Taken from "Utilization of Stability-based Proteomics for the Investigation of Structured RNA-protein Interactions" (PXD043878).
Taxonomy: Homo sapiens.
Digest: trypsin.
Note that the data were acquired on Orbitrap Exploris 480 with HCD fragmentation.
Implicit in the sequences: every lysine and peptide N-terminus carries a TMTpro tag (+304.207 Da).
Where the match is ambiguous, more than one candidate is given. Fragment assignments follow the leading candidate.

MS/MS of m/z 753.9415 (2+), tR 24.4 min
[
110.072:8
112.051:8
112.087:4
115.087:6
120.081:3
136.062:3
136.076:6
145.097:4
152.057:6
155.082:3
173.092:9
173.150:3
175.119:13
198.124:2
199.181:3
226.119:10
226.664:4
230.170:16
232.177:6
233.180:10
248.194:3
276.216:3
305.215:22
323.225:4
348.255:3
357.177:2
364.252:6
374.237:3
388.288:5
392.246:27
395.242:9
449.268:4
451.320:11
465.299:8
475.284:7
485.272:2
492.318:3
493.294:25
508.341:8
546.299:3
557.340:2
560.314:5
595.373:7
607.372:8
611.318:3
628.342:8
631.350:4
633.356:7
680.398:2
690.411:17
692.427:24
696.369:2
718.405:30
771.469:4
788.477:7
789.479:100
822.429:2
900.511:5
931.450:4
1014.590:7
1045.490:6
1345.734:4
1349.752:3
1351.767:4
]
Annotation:
  451.320 y1 +K
  508.341 y2 +G
  595.373 y3 +S
  692.427 y4 +P
  789.479 y5 +P
  395.242 y5++
  1014.590 y7 +PQ
  392.246 b1 +S
  493.294 b2 +T
  718.405 b4 +PQ
  771.469 y5-H2O
  900.511 y6-NH3
  475.284 b2-H2O
  364.252 a1
  465.299 a2
  690.411 a4
  198.124 int PQ-CO
  226.119 int PQ
  305.215 cleaved tag
ID: STPQPPSGK
Probability: 99%
Chemical formula: C54[13C]14H113N13[15N]4O20
Monoisotopic mass: 1505.8699 Da
Precursor mass error: -1.0 ppm
Intensity explained: 60%
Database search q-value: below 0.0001
Taxon: Homo sapiens
Stretches of unproven order: P3-Q4